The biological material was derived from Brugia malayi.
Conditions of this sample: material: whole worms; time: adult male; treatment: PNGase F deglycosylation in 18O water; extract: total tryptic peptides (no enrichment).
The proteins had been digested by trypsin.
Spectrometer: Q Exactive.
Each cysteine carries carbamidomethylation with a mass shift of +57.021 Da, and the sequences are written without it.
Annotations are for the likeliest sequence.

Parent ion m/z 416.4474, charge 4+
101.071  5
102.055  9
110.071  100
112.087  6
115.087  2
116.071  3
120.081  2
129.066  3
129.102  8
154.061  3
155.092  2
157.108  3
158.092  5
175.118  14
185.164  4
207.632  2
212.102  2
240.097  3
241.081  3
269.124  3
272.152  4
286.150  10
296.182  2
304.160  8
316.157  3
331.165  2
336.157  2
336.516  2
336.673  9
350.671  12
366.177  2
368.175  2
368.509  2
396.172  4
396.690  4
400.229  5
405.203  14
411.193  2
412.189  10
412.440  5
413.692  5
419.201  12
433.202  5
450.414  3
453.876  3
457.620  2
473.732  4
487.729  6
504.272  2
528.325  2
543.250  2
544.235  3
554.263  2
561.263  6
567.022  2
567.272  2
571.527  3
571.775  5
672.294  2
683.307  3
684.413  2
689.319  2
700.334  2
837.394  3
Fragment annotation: {"y1": 175.118, "y2": 304.160, "y3": 433.202, "y4": 561.263, "y5": 689.319, "y6++": 413.692, "b2++": 157.108, "b4++": 286.150, "b5": 700.334, "b5++": 350.671, "b6": 837.394, "b6++": 419.201, "b7++": 487.729, "b8+++": 368.175, "b10+++": 453.876, "y1-NH3": 158.092, "y4-H2O": 543.250, "y4-NH3": 544.235, "y5-NH3": 672.294, "y5-H2O++": 336.157, "b2-NH3": 296.182, "b4-NH3": 554.263, "b5-NH3": 683.307, "precursor-NH3++++": 412.189, "immonium Q": 101.071, "immonium E": 102.055, "immonium H": 110.071, "immonium R-NH3": 112.087, "b8+++ 13C": 368.509, "precursor-NH3++++ 13C": 412.440}
First choice: RREEEHHQQEER
Confidence: 99%
Modified residues: none; Formula: C65H103N27O25; Error: -0.8 ppm; Precursor neutral mass: 1661.760 Da; Order not shown by the fragments: none